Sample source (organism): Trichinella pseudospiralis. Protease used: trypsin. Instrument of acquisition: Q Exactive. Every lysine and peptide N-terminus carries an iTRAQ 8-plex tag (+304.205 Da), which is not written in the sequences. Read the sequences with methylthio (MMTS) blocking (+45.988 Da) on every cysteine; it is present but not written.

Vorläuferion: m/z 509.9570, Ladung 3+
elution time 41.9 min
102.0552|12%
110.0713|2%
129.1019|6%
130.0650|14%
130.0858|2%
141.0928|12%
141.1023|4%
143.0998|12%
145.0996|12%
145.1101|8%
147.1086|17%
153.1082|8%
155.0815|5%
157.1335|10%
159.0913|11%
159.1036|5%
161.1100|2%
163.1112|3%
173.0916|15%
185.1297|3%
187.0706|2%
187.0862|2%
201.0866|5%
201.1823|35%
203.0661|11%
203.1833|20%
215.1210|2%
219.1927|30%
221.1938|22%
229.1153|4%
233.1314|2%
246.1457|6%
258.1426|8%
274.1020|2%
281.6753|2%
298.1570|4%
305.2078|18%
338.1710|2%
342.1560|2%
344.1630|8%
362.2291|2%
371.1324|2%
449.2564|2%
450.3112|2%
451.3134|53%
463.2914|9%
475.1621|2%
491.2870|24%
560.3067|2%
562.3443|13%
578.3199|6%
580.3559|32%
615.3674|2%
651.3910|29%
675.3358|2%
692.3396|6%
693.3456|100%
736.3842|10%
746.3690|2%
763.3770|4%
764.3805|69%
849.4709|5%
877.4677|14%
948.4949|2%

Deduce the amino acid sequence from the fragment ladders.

Neutral precursor mass: 1526.849 Da, from m/z 509.9570 at charge 3+.

The y-ion series, read from the C-terminus, with a start of 19.018 (water plus a proton):
y1 451.3134: +432.2956 = K(+304.21)
y2 580.3559: +129.0425 = E
y3 651.3910: +71.0351 = A
What is left from the last y ion to MH+: 876.47 = residues not identified by this step

The b series is read from the N-terminus and starts from a proton (1.007):
b1 491.2870: +490.2797 = W with the terminal +304.21
b2 578.3199: +87.0329 = S
b3 693.3456: +115.0257 = D
b4 764.3805: +71.0349 = A
b5 877.4677: +113.0872 = L/I
b6 948.4949: +71.0272 = A
The whole peptide (MH+ - H2O) lies 561.35 above the last b ion, matching perhaps E + K(+304.21) (order unknown)

The match is WSDALAEK (calculated mass 1526.855 Da). The steps do not tell L from I, so the letters chosen there are not shown by the ladders.

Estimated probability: 99%
Ions assigned:
| m/z | ion |
|---|---|
| 102.0552 | imm(E) |
| 159.0913 | imm(W) |
| 173.0916 | int(AE-CO) |
| 187.0706 | int(DA) |
| 201.0866 | int(AE) |
| 203.0661 | int(SD) |
| 274.1020 | int(SDA) |
| 281.6753 | y(2)-H2O^2 |
| 305.2078 | intact tag |
| 451.3134 | y(1) |
| 463.2914 | a(1) |
| 491.2870 | b(1) |
| 560.3067 | b(2)-H2O |
| 562.3443 | y(2)-H2O |
| 578.3199 | b(2) |
| 580.3559 | y(2) |
| 651.3910 | y(3) |
| 675.3358 | b(3)-H2O |
| 693.3456 | b(3) |
| 736.3842 | a(4) |
| 746.3690 | b(4)-H2O |
| 764.3805 | b(4) |
| 849.4709 | a(5) |
| 877.4677 | b(5) |
| 948.4949 | b(6) |